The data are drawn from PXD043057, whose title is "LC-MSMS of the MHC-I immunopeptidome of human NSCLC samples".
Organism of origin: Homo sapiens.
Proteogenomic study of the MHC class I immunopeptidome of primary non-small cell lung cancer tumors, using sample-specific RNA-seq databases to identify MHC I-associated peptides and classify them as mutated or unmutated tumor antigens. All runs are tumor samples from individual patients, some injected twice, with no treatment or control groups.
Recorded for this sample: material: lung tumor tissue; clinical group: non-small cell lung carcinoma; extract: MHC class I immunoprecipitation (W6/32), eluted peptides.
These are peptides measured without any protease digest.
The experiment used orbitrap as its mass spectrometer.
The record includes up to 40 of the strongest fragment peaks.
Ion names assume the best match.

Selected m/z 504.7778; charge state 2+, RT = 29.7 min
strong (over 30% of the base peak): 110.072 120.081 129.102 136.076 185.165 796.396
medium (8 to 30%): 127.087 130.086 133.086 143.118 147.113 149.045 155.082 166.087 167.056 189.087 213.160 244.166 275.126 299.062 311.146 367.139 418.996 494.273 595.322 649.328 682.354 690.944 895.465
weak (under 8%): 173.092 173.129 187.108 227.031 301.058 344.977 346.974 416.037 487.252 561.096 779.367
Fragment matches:
166.09  y1
494.27  y4
595.32  y5
682.35  y6
796.40  y7
895.47  y8
213.16  b2
779.37  y7-NH3
185.17  a2
120.08  imm(F)
Rank 1: IVNSTARTF
Probability: 0.99
PTMs: none
Molecular formula: C44H73N13O14
Calculated mass: 1007.5400 Da
Neutral mass: 1007.541 Da
Residues whose order the peaks leave open: A6-T8